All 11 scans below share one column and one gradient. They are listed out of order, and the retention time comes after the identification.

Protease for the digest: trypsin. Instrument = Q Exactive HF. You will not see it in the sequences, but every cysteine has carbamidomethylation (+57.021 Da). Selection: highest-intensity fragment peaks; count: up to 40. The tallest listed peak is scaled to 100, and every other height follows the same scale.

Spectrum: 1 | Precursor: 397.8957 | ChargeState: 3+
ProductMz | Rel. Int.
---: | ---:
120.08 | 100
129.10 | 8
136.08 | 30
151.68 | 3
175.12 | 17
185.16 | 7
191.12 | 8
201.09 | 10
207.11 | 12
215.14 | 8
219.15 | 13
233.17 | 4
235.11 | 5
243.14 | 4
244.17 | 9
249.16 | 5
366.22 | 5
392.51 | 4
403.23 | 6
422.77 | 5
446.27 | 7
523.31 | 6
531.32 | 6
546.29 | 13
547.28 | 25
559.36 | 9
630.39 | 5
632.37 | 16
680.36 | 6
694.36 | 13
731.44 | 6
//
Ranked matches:
1) FAELVTKIDR: 99%
Peak identities:
175.12,y1
403.23,y3
531.32,y4
632.37,y5
731.44,y6
366.22,y6++
422.77,y7++
191.12,a2
201.09,AE internal
215.14,EL-CO internal
243.14,EL internal
120.08,imm F
tR = 44.6 min

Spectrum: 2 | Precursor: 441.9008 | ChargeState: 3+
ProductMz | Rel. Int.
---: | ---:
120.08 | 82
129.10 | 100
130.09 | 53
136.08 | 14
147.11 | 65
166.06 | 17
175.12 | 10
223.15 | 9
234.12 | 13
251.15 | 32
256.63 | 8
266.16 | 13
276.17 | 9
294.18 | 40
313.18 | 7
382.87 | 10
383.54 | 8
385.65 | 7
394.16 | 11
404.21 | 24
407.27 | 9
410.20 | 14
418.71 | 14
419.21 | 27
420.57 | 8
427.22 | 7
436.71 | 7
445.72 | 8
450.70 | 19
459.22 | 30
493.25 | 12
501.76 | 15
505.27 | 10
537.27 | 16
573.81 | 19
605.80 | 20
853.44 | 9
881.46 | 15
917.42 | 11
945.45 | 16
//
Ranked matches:
1) LHKYM(ox)NNIFK: 99%
Peak identities:
147.11,y1
294.18,y2
407.27,y3
945.45,y7
537.27,y8++
605.80,y9++
404.21,y9+++
251.15,b2
917.42,b7
459.22,b7++
129.10,y1-H2O
130.09,y1-NH3
276.17,y2-H2O
881.46,y7-CH4SO
573.81,y9-CH4SO++
853.44,b7-CH4SO
450.70,b7-NH3++
223.15,a2
420.57,precursor-CH4SO+++
266.16,HK internal
120.08,imm F
136.08,imm Y
tR = 16.4 min

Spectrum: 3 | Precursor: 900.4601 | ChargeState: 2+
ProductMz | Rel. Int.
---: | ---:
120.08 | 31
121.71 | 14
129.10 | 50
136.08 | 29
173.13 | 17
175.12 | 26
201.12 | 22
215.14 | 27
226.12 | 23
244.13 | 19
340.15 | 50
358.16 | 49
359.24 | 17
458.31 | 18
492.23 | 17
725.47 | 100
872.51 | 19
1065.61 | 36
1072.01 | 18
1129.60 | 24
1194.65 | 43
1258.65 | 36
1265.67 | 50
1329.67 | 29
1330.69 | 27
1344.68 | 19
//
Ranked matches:
1) EIDIAEQEM(ox)PGIVALR: 99%
Peak identities:
175.12,y1
359.24,y3
458.31,y4
725.47,y7
872.51,y8
1129.60,y10
1258.65,y11
1329.67,y12
358.16,b3
1194.65,y11-CH4SO
340.15,b3-H2O
215.14,a2
tR = 81.3 min

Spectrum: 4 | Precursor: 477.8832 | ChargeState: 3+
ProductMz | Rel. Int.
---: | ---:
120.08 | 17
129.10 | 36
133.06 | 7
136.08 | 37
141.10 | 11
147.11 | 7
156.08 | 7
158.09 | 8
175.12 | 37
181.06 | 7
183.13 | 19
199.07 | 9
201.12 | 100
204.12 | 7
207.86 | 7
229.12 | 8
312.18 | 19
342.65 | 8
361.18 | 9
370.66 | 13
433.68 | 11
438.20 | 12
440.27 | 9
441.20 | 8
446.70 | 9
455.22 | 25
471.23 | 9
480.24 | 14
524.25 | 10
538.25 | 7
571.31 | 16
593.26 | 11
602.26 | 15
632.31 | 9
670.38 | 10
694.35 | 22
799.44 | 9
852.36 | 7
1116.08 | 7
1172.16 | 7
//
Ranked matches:
1) DIEDCEVMKHR: 99%
Peak identities:
175.12,y1
312.18,y2
440.27,y3
571.31,y4
670.38,y5
799.44,y6
480.24,y7++
602.26,y9++
229.12,b2
158.09,y1-NH3
471.23,y7-H2O++
593.26,y9-H2O++
201.12,a2
tR = 17.8 min

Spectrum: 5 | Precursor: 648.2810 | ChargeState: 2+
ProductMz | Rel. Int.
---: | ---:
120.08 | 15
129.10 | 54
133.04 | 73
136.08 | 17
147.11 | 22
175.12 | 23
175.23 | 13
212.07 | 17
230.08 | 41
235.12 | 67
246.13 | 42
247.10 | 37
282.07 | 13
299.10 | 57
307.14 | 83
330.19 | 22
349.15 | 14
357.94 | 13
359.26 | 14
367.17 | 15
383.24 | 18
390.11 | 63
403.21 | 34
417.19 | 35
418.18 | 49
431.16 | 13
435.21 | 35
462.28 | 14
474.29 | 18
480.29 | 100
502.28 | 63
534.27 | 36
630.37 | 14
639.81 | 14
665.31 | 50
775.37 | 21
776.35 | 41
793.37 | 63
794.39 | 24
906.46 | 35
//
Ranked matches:
1) DNCIQMVQCK: 99%
Peak identities:
147.11,y1
307.14,y2
435.21,y3
534.27,y4
665.31,y5
793.37,y6
906.46,y7
230.08,b2
390.11,b3
129.10,y1-H2O
417.19,y3-H2O
418.18,y3-NH3
776.35,y6-NH3
212.07,b2-H2O
133.04,imm C(cam)
tR = 33.1 min

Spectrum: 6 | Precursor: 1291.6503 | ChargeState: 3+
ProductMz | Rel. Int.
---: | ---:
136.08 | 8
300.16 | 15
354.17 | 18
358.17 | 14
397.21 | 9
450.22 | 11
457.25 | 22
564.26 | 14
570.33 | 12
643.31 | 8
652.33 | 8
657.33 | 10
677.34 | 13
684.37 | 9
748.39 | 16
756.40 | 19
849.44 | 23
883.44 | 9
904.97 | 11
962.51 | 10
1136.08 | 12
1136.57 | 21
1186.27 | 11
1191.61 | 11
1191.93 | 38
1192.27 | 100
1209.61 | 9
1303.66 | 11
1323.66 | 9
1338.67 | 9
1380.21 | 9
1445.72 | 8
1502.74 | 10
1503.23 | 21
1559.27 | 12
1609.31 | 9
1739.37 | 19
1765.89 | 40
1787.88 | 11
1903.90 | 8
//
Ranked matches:
1) ADLPPYVLNMLNNFPSALHPMAQFSAAITALNSESK: 99%
Peak identities:
450.22,y4
564.26,y5
677.34,y6
748.39,y7
849.44,y8
962.51,y9
1191.61,y12
1338.67,y13
1765.89,y17
883.44,y17++
1136.08,y22++
1209.61,y23++
1323.66,y25++
1380.21,y26++
1445.72,y27++
1502.74,y28++
1559.27,y29++
1191.93,y33+++
300.16,b3
397.21,b4
657.33,b6
756.40,b7
358.17,PPY internal
457.25,PPYV internal
570.33,PPYVL internal
684.37,PPYVLN internal
136.08,imm Y
1136.57,y22++ isotope
1192.27,y33+++ isotope
1503.23,y28++ isotope
tR = 122.6 min

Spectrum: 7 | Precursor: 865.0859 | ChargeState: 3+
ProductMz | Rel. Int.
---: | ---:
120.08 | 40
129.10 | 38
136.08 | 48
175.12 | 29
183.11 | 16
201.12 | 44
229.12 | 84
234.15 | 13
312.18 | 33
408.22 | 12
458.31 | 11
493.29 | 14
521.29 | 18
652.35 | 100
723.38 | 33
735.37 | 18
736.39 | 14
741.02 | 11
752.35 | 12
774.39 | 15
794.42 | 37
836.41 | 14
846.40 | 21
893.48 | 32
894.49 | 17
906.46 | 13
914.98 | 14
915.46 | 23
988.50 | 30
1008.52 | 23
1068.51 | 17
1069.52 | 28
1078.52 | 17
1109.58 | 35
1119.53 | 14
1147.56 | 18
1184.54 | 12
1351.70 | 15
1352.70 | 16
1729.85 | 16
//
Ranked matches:
1) LDAGTCFVNTYNKTDVAAPFGGFK: 99%
Peak identities:
408.22,y4
652.35,y6
723.38,y7
794.42,y8
893.48,y9
1008.52,y10
1109.58,y11
1351.70,y13
1729.85,y16
914.98,y17++
988.50,y18++
1068.51,y19++
1147.56,y21++
229.12,b2
129.10,y1-H2O
906.46,y17-NH3++
201.12,a2
120.08,imm F
136.08,imm Y
1352.70,y13 isotope
tR = 89.0 min

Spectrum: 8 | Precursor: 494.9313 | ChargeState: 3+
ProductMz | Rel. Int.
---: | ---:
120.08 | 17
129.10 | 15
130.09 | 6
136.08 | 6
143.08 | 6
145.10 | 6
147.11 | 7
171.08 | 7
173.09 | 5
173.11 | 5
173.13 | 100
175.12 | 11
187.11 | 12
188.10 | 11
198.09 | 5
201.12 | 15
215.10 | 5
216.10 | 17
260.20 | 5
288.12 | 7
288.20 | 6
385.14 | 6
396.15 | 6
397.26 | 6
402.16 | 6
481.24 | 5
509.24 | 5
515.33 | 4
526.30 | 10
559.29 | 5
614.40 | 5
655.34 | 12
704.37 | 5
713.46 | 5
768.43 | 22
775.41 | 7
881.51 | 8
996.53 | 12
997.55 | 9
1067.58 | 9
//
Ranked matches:
1) SLNTAEVLEEHLK: 99%
Peak identities:
147.11,y1
260.20,y2
397.26,y3
526.30,y4
655.34,y5
768.43,y6
996.53,y8
1067.58,y9
201.12,b2
129.10,y1-H2O
130.09,y1-NH3
173.13,a2
145.10,TA-CO internal
173.09,TA internal
188.10,NT-CO internal
198.09,NT-H2O internal
216.10,NT internal
396.15,EEH internal
509.24,LEEH internal
tR = 64.7 min

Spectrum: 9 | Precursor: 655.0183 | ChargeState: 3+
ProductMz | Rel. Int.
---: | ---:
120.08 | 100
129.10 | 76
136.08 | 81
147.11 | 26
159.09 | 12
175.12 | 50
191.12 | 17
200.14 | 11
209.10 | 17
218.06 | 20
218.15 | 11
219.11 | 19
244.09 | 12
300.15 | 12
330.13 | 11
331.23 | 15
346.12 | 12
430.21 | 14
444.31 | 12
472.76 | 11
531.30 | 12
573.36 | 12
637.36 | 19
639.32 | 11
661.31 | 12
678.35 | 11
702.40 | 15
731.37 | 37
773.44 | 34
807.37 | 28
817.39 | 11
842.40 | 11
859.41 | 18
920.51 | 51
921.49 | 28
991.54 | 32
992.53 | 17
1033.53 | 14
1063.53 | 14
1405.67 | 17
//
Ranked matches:
1) EKEKNETIAFAEEILAK: 99%
Peak identities:
147.11,y1
218.15,y2
331.23,y3
444.31,y4
573.36,y5
702.40,y6
773.44,y7
920.51,y8
991.54,y9
859.41,b7
430.21,b7++
129.10,y1-H2O
200.14,y2-H2O
842.40,b7-NH3
330.13,AEE internal
120.08,imm F
tR = 76.6 min

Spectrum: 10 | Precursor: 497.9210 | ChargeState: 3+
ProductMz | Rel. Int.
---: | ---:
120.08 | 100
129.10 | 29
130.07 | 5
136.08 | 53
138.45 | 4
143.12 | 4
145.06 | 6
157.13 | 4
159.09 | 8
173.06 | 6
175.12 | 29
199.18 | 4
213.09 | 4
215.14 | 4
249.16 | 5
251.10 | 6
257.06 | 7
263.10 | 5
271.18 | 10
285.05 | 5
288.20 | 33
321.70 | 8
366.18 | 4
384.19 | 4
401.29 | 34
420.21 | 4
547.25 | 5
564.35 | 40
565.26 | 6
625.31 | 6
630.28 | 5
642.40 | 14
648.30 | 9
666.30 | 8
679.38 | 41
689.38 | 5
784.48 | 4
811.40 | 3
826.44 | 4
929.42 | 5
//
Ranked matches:
1) DGTKYTFDYILR: 99%
Peak identities:
175.12,y1
288.20,y2
401.29,y3
564.35,y4
679.38,y5
826.44,y6
173.06,b2
565.26,b5
666.30,b6
271.18,y2-NH3
384.19,b4-H2O
547.25,b5-H2O
648.30,b6-H2O
145.06,a2
263.10,FD internal
120.08,imm F
136.08,imm Y
tR = 77.1 min

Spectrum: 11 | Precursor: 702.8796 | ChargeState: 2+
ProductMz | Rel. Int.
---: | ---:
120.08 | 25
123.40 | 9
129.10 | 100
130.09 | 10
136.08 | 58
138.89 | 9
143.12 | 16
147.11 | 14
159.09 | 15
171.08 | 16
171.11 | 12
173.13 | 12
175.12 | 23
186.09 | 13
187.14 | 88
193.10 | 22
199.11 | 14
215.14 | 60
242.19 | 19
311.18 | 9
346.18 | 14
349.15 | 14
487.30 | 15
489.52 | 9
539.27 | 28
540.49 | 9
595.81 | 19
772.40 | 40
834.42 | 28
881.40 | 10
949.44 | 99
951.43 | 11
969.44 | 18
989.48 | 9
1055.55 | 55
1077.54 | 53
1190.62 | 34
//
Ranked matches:
1) TILKDMSEAGLAR: 99%
Peak identities:
175.12,y1
487.30,y5
834.42,y8
949.44,y9
1077.54,y10
539.27,y10++
1190.62,y11
595.81,y11++
215.14,b2
772.40,b7-NH3
187.14,a2
143.12,GL-CO internal
171.11,GL internal
242.19,LK internal
tR = 48.8 min